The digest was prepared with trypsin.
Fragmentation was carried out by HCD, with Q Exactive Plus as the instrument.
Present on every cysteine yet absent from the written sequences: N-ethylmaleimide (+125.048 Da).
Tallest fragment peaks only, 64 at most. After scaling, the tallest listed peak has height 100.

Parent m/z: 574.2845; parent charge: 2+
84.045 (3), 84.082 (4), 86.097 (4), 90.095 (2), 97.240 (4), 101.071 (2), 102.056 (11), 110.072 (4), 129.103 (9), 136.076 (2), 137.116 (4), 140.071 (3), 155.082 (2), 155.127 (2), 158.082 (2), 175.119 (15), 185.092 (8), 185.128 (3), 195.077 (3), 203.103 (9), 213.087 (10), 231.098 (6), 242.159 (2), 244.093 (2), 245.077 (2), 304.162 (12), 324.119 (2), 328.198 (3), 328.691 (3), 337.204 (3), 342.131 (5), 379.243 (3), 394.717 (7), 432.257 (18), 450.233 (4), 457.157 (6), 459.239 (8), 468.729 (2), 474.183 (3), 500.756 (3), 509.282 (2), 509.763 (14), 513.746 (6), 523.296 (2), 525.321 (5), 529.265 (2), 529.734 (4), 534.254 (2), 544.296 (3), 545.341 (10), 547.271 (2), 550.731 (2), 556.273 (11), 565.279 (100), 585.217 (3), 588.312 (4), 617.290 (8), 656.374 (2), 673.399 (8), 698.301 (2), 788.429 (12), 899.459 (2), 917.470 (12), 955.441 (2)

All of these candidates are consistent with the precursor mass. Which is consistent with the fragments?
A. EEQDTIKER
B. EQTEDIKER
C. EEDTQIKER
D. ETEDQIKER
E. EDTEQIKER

Result: D, ETEDQIKER. The b and y ions that match come to 5 for A, 5 for B, 7 for C, 12 for D and 8 for E.

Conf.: secure, 99%
What each peak is: 175.119 y1+ | 304.162 y2+ | 432.257 y3+ | 545.341 y4+ | 673.399 y5+ | 337.204 y5++ | 788.429 y6+ | 394.717 y6++ | 917.470 y7+ | 459.239 y7++ | 509.763 y8++ | 231.098 b2+ | 656.374 y5-NH3+ | 328.198 y5-H2O++ | 328.691 y5-NH3++ | 899.459 y7-H2O+ | 450.233 y7-H2O++ | 500.756 y8-H2O++ | 213.087 b2-H2O+ | 342.131 b3-H2O+ | 457.157 b4-H2O+ | 585.217 b5-H2O+ | 698.301 b6-H2O+ | 955.441 b8-H2O+ | 102.056 a1+ | 203.103 a2+ | 565.279 prec-H2O++ | 244.093 int. DQ | 245.077 int. ED | 474.183 int. TEDQ | 84.045 imm. E-H2O | 84.082 imm. K-NH3 | 86.097 imm. L/I | 101.071 imm. Q